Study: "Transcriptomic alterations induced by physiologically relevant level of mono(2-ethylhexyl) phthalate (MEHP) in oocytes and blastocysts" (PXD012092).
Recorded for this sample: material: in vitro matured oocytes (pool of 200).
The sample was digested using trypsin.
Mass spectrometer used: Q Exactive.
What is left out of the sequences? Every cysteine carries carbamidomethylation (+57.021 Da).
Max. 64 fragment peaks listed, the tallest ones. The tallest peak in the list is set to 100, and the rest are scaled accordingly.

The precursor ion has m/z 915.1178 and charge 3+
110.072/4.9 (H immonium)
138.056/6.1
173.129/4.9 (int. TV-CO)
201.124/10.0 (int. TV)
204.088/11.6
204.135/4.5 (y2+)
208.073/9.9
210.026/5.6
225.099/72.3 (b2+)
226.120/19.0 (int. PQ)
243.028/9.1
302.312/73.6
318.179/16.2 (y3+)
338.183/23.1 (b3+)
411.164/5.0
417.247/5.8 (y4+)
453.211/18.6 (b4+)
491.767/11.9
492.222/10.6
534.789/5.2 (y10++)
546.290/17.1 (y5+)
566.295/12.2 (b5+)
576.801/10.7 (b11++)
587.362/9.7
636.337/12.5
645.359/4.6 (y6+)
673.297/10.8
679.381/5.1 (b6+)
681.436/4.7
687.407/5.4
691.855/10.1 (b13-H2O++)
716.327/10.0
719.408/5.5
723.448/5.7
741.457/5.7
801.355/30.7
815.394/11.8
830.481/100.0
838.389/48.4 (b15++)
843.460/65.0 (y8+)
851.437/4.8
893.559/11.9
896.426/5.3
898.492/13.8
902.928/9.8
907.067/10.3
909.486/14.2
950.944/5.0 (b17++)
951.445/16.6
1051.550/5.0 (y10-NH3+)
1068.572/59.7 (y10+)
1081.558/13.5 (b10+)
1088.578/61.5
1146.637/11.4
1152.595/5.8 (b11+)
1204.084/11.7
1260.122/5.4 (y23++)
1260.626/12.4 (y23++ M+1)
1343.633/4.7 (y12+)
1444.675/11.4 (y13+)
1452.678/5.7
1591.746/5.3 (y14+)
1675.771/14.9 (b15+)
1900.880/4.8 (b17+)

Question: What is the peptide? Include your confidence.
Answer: SHIDIIHGHAAFTCDPQPTVEVNGK
Conf.: 99%

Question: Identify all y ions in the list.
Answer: y2, y3, y4, y5, y6, y8, y10, y12, y13, y14 and y23.

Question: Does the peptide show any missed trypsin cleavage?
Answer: The peptide contains none.

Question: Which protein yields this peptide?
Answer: Glutathione reductase (GSR, E1BKZ1), residues 162 to 186; number of other genes with the same peptide: 1.